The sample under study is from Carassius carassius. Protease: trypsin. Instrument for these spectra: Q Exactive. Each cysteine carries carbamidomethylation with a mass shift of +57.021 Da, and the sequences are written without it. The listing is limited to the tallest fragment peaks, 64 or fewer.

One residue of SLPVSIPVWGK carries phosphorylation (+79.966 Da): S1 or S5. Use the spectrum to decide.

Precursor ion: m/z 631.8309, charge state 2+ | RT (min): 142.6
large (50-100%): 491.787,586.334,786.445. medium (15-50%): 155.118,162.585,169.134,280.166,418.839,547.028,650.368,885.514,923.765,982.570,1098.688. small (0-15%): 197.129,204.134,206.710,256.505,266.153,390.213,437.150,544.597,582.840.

Putting the modification on S1 matches y9²⁺ at 491.787, y7 at 786.445 and y8 at 885.514; putting it on S5 does not. Site = S1; peptide = S(ph)LPVSIPVWGK.

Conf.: 0.99
Explained peaks:
y7 786.445
y5 586.334
y9²⁺ 491.787
y8 885.514
b3-H3PO4 280.166
int PV-CO 169.134
y9 982.570
parent-H3PO4²⁺ 582.840
y3 390.213
int PV 197.129
y2 204.134